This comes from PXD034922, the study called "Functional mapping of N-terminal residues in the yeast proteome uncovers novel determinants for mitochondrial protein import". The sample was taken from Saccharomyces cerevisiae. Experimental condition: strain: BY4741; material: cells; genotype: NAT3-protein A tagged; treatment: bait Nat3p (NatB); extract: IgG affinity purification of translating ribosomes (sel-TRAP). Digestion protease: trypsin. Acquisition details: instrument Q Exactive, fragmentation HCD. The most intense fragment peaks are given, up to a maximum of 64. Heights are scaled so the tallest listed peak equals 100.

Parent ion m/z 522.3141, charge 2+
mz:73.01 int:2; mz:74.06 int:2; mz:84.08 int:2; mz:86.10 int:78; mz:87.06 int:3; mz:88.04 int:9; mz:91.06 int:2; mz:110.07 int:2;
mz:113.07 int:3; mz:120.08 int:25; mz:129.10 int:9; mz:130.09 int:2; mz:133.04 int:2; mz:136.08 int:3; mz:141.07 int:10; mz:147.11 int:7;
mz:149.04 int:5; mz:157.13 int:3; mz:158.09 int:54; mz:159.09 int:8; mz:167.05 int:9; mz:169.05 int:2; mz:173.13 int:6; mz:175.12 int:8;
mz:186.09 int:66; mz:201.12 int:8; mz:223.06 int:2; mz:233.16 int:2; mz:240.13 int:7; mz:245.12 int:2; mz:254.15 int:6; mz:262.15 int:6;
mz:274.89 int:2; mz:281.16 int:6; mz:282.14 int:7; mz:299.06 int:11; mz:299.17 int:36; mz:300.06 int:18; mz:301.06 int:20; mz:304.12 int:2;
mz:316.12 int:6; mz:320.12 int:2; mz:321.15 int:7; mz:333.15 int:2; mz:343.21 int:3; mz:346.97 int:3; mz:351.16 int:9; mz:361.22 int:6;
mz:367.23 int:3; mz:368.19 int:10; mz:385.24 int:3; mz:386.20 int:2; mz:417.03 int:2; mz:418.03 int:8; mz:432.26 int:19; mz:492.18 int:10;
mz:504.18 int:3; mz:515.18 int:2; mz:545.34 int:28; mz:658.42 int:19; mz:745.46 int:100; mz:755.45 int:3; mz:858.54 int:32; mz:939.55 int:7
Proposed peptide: NAISILAVSR
How sure: 99%
Chemical formula: C45H82N14O14
Error: +0.1 ppm
Explained intensity: 67%
Cleavages seen: 8 of 9
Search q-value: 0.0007
Protein: N-terminal acetyltransferase B complex subunit MDM20 (MDM20, Q12387)
Location: 152-161
Termini: one end was not made by the enzyme
Order not fixed by the main ion series: N1-A2
Peak annotations: 175.12 [y1] | 262.15 [y2] | 361.22 [y3] | 432.26 [y4] | 545.34 [y5] | 658.42 [y6] | 745.46 [y7] | 858.54 [y8] | 186.09 [b2] | 299.17 [b3] | 386.20 [b4] | 245.12 [y2-NH3] | 343.21 [y3-H2O] | 281.16 [b3-H2O] | 282.14 [b3-NH3] | 368.19 [b4-H2O] | 87.06 [a1] | 158.09 [a2] | 173.13 [int. IS-CO] | 201.12 [int. IS] | 385.24 [int. AISI] | 86.10 [immonium L/I]